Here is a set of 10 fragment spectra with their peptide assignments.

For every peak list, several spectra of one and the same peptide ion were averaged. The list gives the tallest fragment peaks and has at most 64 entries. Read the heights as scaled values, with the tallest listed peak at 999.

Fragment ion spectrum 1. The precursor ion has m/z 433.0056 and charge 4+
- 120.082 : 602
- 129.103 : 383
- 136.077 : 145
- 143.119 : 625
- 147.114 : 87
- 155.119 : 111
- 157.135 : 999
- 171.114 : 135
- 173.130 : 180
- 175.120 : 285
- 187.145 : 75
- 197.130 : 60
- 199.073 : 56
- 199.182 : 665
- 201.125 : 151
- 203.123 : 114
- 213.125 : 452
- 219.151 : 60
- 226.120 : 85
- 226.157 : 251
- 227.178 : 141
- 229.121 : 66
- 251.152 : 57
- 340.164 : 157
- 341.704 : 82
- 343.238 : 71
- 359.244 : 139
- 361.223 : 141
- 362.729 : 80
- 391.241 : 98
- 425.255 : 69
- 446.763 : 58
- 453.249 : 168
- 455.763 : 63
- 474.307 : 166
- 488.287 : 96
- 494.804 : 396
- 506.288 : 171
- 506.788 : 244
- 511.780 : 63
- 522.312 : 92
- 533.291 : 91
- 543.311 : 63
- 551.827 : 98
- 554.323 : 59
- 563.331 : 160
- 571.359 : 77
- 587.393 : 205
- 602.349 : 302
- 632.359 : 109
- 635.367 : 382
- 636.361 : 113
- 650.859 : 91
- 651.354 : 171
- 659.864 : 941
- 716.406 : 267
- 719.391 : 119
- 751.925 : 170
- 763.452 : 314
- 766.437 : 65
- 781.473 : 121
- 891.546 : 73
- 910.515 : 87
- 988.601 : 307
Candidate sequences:
1) IIAIDTNPKKFELAR, probability 0.99
Bonds covered: 11 of 14
Matched peaks: 120.082 immonium F | 175.120 y1 | 199.182 a2 | 201.125 internal-ID-CO | 226.157 internal-PK | 227.178 b2 | 229.121 internal-ID | 359.244 y3 | 488.287 y4 | 494.804 y8++ | 543.311 y9-NH3++ | 551.827 y9++ | 602.349 y10++ | 650.859 y11-H2O++ | 651.354 y11-NH3++ | 659.864 y11++ | 716.406 y12++ | 751.925 y13++ | 763.452 y6 | 891.546 y7 | 988.601 y8

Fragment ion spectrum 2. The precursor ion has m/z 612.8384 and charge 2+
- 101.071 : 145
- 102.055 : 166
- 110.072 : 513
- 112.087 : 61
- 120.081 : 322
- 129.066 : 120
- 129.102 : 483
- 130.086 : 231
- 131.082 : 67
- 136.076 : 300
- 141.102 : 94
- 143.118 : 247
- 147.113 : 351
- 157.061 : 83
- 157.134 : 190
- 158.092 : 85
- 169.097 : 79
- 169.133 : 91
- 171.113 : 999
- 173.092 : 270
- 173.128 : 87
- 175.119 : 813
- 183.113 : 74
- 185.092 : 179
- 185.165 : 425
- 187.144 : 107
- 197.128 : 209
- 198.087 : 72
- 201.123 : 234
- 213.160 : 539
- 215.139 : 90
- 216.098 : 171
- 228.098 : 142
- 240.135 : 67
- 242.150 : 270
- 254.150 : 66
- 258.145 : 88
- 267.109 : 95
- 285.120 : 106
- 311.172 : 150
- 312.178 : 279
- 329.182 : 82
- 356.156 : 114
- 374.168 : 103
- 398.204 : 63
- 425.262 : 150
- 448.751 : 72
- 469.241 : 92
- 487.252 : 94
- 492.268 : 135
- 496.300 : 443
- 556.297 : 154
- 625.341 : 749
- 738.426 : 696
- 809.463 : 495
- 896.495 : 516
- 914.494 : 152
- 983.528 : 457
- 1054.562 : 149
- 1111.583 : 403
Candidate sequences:
1) IGASSAIEALHR, probability 0.99
Bonds covered: 11 of 11
Matched peaks: 101.071 internal-GA-CO | 102.055 immonium E | 110.072 immonium H | 112.087 immonium R-NH3 | 129.066 internal-GA | 143.118 a2 | 158.092 y1-NH3 | 171.113 b2 | 175.119 y1 | 198.087 internal-GAS-H2O | 216.098 internal-GAS | 242.150 b3 | 311.172 b4-H2O | 312.178 y2 | 329.182 b4 | 398.204 b5-H2O | 425.262 y3 | 448.751 y8++ | 469.241 b6-H2O | 487.252 b6 | 492.268 y9++ | 496.300 y4 | 556.297 y11++ | 625.341 y5 | 738.426 y6 | 809.463 y7 | 896.495 y8 | 983.528 y9 | 1054.562 y10 | 1111.583 y11

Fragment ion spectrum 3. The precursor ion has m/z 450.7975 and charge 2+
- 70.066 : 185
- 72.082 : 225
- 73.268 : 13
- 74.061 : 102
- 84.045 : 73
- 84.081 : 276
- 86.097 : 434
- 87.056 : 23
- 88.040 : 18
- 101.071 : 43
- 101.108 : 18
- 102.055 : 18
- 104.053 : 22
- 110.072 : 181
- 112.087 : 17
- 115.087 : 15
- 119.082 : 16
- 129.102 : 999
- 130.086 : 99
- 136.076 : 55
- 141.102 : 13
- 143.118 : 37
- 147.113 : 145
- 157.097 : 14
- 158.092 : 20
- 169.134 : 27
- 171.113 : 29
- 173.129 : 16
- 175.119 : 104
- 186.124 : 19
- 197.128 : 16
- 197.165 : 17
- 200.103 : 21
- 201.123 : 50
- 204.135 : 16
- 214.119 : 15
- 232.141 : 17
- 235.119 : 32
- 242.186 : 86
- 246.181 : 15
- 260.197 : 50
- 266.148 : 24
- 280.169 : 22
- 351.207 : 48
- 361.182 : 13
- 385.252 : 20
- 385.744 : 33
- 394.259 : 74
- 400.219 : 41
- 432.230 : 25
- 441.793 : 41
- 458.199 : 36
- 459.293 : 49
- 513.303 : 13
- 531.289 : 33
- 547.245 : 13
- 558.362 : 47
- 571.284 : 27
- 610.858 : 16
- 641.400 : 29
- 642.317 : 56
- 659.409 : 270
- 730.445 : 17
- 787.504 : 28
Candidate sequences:
1) IKTVAQIK, probability 0.99
Bonds covered: 6 of 7
Matched peaks: 72.082 immonium V | 74.061 immonium T | 84.045 immonium Q-NH3 | 84.081 immonium K-NH3 | 86.097 immonium L/I | 101.071 immonium Q | 101.108 immonium K | 129.102 y1-H2O | 130.086 y1-NH3 | 147.113 y1 | 242.186 b2 | 260.197 y2 | 385.252 y7-H2O++ | 385.744 y7-NH3++ | 394.259 y7++ | 400.219 internal-TVAQ | 441.793 parent-H2O++ | 459.293 y4 | 558.362 y5 | 641.400 b6 | 659.409 y6 | 787.504 y7

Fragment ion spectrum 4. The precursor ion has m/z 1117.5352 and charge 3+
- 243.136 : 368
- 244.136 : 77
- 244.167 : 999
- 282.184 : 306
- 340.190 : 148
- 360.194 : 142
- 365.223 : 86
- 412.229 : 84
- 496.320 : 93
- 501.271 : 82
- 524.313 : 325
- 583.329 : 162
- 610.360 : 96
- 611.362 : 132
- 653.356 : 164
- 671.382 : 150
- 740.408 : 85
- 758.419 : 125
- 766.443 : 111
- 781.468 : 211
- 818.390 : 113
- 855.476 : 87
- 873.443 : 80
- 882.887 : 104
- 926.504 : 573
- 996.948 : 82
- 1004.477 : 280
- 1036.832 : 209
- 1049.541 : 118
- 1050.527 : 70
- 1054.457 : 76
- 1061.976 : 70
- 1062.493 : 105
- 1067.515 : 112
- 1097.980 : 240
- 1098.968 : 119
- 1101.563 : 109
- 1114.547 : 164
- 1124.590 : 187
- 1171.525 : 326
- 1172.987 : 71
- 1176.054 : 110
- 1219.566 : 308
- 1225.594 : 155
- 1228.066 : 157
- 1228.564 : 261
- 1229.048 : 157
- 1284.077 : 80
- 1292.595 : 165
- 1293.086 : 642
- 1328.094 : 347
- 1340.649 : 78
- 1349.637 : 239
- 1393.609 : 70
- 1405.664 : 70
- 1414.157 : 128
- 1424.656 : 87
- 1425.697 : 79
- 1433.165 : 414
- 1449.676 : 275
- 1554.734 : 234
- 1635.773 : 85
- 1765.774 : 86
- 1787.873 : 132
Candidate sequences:
1) IEPIAELFSDLDGSIDAREDDYEQKAADPK, probability 0.90
Bonds covered: 14 of 29
Matched peaks: 243.136 b2 | 244.136 b2 isotope | 244.167 y2 | 282.184 internal-PIA | 340.190 b3 | 412.229 y4-H2O | 496.320 a5 | 501.271 y5 | 524.313 b5 | 611.362 y6-H2O | 653.356 b6 | 671.382 internal-PIAELF | 740.408 y7-NH3 | 766.443 b7 | 818.390 y14++ | 1004.477 y18++ | 1036.832 y28+++ | 1049.541 y9 | 1050.527 y9 isotope | 1061.976 y19++ | 1062.493 y19++ isotope | 1176.054 y21++ | 1219.566 y22++ | 1284.077 y23-H2O++ | 1293.086 y23++ | 1340.649 y24-H2O++ | 1349.637 y24++ | 1414.157 y25++ | 1425.697 b25++ | 1449.676 y26++ | 1554.734 y28++ | 1635.773 y14

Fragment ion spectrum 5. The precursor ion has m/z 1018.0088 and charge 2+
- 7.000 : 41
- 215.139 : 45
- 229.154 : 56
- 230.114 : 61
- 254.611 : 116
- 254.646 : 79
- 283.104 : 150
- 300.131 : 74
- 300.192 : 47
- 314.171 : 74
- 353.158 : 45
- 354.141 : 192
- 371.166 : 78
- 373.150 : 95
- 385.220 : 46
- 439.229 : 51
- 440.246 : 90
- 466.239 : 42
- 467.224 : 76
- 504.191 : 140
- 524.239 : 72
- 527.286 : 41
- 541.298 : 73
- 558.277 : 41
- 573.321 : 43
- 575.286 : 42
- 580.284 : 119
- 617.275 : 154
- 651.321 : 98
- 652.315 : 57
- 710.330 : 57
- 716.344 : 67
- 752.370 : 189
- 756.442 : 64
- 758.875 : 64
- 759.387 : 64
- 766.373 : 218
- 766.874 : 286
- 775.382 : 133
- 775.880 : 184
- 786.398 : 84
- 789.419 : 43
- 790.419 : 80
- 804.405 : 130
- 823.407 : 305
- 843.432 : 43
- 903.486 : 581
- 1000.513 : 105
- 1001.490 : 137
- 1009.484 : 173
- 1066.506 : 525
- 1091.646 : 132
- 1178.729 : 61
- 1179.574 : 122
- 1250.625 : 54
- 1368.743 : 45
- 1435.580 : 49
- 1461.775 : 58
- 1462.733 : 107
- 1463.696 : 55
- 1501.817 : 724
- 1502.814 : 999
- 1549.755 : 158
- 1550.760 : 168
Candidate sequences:
1) ITDRQGNALGWATAGGSGFR, probability 0.99
Bonds covered: 10 of 19
Matched peaks: 215.139 b2 | 230.114 internal-TAG | 300.131 internal-QGN | 371.166 internal-QGNA | 466.239 y4 | 580.284 y6 | 651.321 y7 | 652.315 y7 isotope | 752.370 y8 | 766.373 y16-H2O++ | 766.874 y16-NH3++ | 775.382 y16++ | 775.880 y16++ isotope | 823.407 y9 | 1009.484 y10 | 1066.506 y11 | 1250.625 y13 | 1549.755 y16 | 1550.760 y16 isotope

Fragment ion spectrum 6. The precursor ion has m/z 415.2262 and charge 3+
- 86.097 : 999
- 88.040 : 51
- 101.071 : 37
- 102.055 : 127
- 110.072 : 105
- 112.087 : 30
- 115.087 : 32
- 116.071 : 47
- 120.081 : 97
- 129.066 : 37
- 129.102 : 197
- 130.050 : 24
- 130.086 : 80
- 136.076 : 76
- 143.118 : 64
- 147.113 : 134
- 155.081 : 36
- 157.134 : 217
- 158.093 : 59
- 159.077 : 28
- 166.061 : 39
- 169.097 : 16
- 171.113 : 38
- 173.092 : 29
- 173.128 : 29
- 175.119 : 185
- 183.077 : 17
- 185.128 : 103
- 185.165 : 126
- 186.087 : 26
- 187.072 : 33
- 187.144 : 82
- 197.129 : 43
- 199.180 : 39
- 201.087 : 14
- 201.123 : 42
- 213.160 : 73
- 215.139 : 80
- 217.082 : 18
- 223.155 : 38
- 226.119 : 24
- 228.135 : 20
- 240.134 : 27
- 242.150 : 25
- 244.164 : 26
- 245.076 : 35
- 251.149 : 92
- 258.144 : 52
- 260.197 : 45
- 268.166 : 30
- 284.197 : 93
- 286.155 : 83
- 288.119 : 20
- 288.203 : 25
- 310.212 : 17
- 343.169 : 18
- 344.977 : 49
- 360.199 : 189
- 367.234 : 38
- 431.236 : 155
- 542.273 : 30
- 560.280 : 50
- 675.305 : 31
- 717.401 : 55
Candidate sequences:
1) IVAITADEAGQR, probability 0.99
Bonds covered: 7 of 11
Matched peaks: 86.097 immonium L/I | 88.040 immonium D | 101.071 immonium Q | 102.055 immonium E | 112.087 immonium R-NH3 | 129.066 internal-AG | 143.118 internal-VA-CO | 155.081 internal-TA-H2O | 157.134 internal-AI-CO | 158.093 y1-NH3 | 159.077 internal-AD-CO | 171.113 internal-VA | 173.092 internal-TA | 175.119 y1 | 183.077 internal-EA-H2O | 185.128 internal-AI | 185.165 a2 | 186.087 internal-GQ | 187.072 internal-AD | 187.144 internal-IT-CO | 197.129 internal-IT-H2O | 201.087 internal-EA | 213.160 b2 | 215.139 internal-IT | 217.082 internal-DE-CO | 245.076 internal-DE | 284.197 b3 | 286.155 y2-NH3 | 288.119 internal-TAD | 343.169 y3-NH3 | 360.199 y3 | 431.236 y4 | 542.273 y5-H2O | 560.280 y5 | 675.305 y6

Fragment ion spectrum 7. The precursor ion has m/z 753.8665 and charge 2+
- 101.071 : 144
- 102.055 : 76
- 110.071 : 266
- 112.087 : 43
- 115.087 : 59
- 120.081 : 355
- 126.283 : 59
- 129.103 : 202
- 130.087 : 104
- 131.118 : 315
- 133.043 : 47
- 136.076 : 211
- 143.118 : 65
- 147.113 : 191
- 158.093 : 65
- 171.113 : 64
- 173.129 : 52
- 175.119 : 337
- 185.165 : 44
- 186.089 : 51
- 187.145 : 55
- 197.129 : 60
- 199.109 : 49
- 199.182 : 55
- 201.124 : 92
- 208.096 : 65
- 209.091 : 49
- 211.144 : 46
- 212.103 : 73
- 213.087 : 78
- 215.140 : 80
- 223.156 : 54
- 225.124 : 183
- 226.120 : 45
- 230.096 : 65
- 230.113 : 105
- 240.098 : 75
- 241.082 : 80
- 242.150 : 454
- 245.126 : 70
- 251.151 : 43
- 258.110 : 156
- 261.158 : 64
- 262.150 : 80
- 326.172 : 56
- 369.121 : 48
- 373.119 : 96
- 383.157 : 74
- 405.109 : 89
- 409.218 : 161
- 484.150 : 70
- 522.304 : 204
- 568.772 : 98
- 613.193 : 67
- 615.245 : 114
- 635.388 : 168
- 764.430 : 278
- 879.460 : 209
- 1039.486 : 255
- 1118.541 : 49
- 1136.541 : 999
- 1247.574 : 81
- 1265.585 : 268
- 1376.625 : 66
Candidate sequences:
1) IQEPC(cam)DEILFSR, probability 0.99
Bonds covered: 10 of 11
Matched peaks: 101.071 immonium Q | 102.055 immonium E | 112.087 immonium R-NH3 | 120.081 immonium F | 133.043 immonium C(cam) | 158.093 y1-NH3 | 175.119 y1 | 225.124 b2-NH3 | 230.113 internal-QE-CO | 240.098 internal-QE-H2O | 242.150 b2 | 245.126 y2-NH3 | 258.110 internal-QE | 261.158 internal-LF | 262.150 y2 | 373.119 internal-PC(cam)D | 405.109 internal-C(cam)DE | 409.218 y3 | 522.304 y4 | 568.772 y9++ | 615.245 internal-PC(cam)DEI | 635.388 y5 | 764.430 y6 | 879.460 y7 | 1039.486 y8 | 1118.541 y9-H2O | 1136.541 y9 | 1247.574 y10-H2O | 1265.585 y10 | 1376.625 y11-NH3

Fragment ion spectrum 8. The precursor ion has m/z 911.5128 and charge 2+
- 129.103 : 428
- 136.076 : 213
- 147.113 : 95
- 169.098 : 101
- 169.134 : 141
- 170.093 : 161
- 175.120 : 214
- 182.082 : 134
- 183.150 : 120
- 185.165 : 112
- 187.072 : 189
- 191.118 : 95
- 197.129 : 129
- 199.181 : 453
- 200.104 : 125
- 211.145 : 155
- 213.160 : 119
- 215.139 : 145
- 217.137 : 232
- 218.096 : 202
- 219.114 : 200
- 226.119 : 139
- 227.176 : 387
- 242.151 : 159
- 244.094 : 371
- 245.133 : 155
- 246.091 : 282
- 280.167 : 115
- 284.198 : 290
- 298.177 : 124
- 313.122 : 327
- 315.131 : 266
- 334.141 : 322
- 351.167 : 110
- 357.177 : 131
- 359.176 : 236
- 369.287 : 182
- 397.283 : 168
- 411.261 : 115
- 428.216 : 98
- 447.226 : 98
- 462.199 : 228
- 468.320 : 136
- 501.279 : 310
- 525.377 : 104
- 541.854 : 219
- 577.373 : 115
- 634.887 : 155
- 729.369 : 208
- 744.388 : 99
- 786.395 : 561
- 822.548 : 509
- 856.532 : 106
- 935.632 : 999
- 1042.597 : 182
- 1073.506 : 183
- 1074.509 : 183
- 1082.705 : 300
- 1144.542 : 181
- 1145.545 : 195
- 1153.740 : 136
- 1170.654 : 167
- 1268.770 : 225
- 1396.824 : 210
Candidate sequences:
1) ILGLKPTVIFADQIMY, probability 0.99
Bonds covered: 12 of 15
Matched peaks: 136.076 immonium Y | 182.082 y1 | 199.181 a2 | 227.176 b2 | 280.167 internal-PTV-H2O | 284.198 b3 | 298.177 internal-PTV | 313.122 y2 | 315.131 internal-ADQ | 334.141 internal-FAD | 357.177 internal-DQI | 369.287 a4 | 397.283 b4 | 411.261 internal-PTVI | 428.216 internal-ADQI | 447.226 internal-IFAD | 462.199 internal-FADQ | 468.320 b9++ | 525.377 b5 | 541.854 b10++ | 577.373 b11++ | 634.887 b12++ | 822.548 b8 | 935.632 b9 | 1082.705 b10 | 1153.740 b11 | 1268.770 b12 | 1396.824 b13

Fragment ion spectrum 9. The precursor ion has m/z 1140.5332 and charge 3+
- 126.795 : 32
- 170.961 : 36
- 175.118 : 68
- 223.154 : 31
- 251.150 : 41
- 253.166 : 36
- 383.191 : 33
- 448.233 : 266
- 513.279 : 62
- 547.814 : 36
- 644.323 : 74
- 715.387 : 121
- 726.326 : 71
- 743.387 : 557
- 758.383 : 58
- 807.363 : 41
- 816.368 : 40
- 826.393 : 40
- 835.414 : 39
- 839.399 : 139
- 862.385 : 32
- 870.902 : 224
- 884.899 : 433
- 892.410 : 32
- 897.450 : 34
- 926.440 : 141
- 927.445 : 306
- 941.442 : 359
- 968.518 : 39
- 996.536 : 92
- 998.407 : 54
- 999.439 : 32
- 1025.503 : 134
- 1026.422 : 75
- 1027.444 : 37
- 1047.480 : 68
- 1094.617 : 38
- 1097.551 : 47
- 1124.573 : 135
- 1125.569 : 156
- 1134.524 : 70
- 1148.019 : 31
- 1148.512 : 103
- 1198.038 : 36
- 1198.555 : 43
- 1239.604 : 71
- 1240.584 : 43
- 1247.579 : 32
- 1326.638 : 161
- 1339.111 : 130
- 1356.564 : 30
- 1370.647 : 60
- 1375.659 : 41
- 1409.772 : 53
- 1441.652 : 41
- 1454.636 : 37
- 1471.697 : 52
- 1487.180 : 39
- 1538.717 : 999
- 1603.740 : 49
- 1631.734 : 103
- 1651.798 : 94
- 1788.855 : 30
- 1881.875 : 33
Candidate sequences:
1) IRNEMVPGVEGGMTC(cam)HLPDSDVVSIYDAAMR, probability 0.99
Bonds covered: 21 of 30
Matched peaks: 175.118 y1 | 223.154 internal-HL-CO | 251.150 internal-HL | 253.166 b2-NH3 | 383.191 internal-PGVE | 448.233 y4 | 513.279 b4 | 644.323 b5 | 715.387 a6 | 726.326 y6 | 743.387 b6 | 807.363 b15-H2O++ | 816.368 b15++ | 826.393 y15++ | 839.399 y7 | 884.899 b16++ | 897.450 b8 | 926.440 y8 | 941.442 b17++ | 996.536 b9 | 1025.503 y9 | 1047.480 b19++ | 1124.573 y10 | 1125.569 b10 | 1134.524 parent-H2O+++ | 1148.019 y21++ | 1148.512 b21++ | 1198.038 b22++ | 1198.555 b22++ isotope | 1239.604 b12 | 1247.579 b23++ | 1326.638 y12 | 1339.111 y25++ | 1370.647 b13 | 1441.652 y13 | 1471.697 b14 | 1538.717 y14 | 1603.740 a15 | 1631.734 b15 | 1651.798 y15 | 1788.855 y16 | 1881.875 b17

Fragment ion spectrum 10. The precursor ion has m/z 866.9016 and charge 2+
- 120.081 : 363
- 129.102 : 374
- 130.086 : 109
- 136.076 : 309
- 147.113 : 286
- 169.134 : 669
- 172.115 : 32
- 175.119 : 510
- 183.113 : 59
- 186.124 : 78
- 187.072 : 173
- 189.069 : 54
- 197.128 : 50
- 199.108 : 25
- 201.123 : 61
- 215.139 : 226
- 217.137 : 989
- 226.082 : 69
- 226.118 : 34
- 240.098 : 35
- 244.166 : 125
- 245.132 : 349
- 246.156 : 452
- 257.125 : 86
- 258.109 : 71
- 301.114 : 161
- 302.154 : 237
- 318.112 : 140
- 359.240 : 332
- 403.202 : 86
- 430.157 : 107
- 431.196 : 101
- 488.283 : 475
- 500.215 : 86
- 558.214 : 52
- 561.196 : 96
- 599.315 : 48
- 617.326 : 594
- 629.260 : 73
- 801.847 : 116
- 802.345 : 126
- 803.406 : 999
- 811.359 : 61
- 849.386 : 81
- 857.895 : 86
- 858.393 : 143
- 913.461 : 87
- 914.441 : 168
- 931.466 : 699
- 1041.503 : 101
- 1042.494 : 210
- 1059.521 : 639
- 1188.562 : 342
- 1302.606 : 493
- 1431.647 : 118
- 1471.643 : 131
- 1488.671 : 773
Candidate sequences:
1) IMGENEQQWEELAR, probability 0.99
Bonds covered: 12 of 13
Matched peaks: 175.119 y1 | 187.072 internal-GE | 189.069 internal-MG | 217.137 a2 | 240.098 internal-EQ-H2O | 245.132 b2 | 246.156 y2 | 257.125 internal-QQ | 258.109 internal-EQ | 301.114 internal-GEN | 302.154 b3 | 318.112 internal-MGE | 359.240 y3 | 403.202 a4 | 430.157 internal-GENE | 431.196 b4 | 488.283 y4 | 500.215 internal-NEQQ | 599.315 y5-H2O | 617.326 y5 | 801.847 y13-NH3++ | 802.345 b7 | 803.406 y6 | 857.895 parent-H2O++ | 858.393 parent-NH3++ | 913.461 y7-H2O | 914.441 y7-NH3 | 931.466 y7 | 1041.503 y8-H2O | 1042.494 y8-NH3 | 1059.521 y8 | 1188.562 y9 | 1302.606 y10 | 1431.647 y11 | 1471.643 y12-NH3 | 1488.671 y12

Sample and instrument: The sample derives from Escherichia coli. Tandem mass spectra were obtained by HCD.